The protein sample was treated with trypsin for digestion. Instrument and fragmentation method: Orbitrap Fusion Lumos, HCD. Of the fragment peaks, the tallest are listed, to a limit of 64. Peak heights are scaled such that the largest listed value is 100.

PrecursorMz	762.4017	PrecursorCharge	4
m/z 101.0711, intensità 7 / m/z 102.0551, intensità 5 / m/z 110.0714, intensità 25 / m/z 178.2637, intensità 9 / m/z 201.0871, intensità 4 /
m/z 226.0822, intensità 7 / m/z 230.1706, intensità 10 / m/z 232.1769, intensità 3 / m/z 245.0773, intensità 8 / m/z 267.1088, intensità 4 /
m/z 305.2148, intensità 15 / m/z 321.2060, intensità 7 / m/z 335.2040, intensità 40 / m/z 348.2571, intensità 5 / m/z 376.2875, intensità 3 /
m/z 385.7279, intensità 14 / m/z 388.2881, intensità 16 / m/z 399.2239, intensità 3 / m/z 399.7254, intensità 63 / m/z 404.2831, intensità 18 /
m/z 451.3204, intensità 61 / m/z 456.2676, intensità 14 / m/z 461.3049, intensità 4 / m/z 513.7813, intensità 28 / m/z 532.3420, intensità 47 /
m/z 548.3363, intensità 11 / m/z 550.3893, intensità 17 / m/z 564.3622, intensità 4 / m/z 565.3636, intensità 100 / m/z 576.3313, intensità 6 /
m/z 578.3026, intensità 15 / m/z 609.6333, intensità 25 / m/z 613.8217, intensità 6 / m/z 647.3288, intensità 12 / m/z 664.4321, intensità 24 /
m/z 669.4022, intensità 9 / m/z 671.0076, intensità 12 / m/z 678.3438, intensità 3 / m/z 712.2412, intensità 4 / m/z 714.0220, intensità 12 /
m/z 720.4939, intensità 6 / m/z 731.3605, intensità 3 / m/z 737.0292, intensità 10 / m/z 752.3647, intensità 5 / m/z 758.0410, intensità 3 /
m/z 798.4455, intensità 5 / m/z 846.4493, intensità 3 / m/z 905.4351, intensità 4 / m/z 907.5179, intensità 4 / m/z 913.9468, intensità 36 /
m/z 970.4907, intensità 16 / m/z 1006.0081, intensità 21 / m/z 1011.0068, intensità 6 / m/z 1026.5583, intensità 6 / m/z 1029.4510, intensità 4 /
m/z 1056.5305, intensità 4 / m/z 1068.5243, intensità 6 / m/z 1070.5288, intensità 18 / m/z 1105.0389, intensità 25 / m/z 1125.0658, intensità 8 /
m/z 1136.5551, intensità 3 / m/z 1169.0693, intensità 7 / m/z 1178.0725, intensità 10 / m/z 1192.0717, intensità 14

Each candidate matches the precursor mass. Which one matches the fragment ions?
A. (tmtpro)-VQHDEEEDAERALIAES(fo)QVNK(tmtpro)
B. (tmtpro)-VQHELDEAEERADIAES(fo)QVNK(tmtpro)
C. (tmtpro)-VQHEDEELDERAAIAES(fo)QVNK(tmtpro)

Best fit: B
b and y ions matched in the spectrum: 18 for A, 30 for B and 21 for C.

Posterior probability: 0.90
Peak labels: imm(Q) = 101.0711; imm(E) = 102.0551; imm(H) = 110.0714; int(EA) = 201.0871; int(DE) = 245.0773; int(HE) = 267.1088; intact tag = 305.2148; b3(2+) = 335.2040; a1 = 376.2875; b4(2+) = 399.7254; b1 = 404.2831; y1 = 451.3204; b5(2+) = 456.2676; b6(2+) = 513.7813; b2 = 532.3420; y2-NH3 = 548.3363; y2 = 565.3636; b7(2+) = 578.3026; b13(3+) = 609.6333; b8(2+) = 613.8217; b14(3+) = 647.3288; y3 = 664.4321; b3 = 669.4022; b15(3+) = 671.0076; b9(2+) = 678.3438; b16(3+) = 714.0220; b17(3+) = 752.3647; b4 = 798.4455; y12(2+) = 846.4493; b13-NH3(2+) = 905.4351; y5 = 907.5179; b13(2+) = 913.9468; b14(2+) = 970.4907; b15(2+) = 1006.0081; y15(2+) = 1011.0068; b6 = 1026.5583; y16(2+) = 1068.5243; b16(2+) = 1070.5288; y17(2+) = 1125.0658; b18(2+) = 1192.0717